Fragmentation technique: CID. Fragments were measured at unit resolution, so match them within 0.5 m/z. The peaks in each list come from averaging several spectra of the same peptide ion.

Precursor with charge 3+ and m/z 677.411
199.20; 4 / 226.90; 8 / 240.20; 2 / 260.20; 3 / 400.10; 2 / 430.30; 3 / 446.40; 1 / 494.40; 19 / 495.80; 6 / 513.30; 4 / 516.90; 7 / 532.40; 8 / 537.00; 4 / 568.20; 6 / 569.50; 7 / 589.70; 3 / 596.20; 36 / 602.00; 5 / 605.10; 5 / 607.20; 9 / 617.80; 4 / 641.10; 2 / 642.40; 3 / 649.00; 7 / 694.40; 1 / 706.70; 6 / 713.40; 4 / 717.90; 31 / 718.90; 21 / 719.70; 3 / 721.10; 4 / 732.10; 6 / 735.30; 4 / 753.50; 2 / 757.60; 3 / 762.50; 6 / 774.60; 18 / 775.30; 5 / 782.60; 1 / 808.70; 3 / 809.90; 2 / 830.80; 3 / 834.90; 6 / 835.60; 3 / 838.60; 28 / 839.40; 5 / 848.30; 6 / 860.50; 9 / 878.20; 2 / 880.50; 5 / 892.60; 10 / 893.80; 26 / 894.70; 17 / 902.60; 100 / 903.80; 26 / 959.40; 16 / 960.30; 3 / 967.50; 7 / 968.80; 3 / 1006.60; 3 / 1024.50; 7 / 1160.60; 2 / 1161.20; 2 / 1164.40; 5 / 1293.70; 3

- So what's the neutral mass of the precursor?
  The neutral mass is 2029.211 Da, from (m/z − 1.00728) × 3.

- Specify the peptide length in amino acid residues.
  The peptide has 18 residues.

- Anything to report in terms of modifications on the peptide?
  Yes, it carries carbamidomethylation on C11.

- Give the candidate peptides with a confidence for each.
    IIQQIALLLGC[Carbamidomethyl]SILPHLK, 99%

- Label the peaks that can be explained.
  260.20,y2
494.40,y4
532.40,b10++
569.50,y10++
596.20,b5
607.20,y5
717.90,y13++
762.50,b7-H2O
774.60,y14++
838.60,y15++
902.60,y16++
959.40,y17++
967.50,y8
1006.60,b9
1024.50,y9
1293.70,b12-NH3

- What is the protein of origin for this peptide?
  U2 snRNP component prp10 (prp10, Q10178), residues 568 to 585.